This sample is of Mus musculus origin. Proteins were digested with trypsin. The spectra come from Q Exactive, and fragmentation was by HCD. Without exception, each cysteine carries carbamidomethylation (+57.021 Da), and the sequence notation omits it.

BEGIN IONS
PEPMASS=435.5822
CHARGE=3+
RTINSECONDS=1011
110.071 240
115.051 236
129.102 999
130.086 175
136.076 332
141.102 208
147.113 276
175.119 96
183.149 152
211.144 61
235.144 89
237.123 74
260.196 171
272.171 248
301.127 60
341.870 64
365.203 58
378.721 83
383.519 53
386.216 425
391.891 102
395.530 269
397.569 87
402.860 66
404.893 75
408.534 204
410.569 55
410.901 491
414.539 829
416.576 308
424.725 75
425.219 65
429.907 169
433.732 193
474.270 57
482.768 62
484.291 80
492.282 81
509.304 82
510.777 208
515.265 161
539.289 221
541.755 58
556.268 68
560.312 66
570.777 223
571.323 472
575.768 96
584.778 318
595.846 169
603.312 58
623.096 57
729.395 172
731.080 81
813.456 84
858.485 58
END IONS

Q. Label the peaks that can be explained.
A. 129.102 y1-H2O+ | 571.323 y5+ | 136.076 immonium Y | 147.113 y1+ | 110.071 immonium H | 539.289 y8++ | 130.086 y1-NH3+ | 260.196 y2+ | 429.907 p-NH3+++ | 813.456 y6+ | 492.282 b4+ | 484.291 y4+ | 211.144 b2-NH3+ | 474.270 b4-H2O+

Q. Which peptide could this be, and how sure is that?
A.
- KVYTK(gg)SSHLK | confident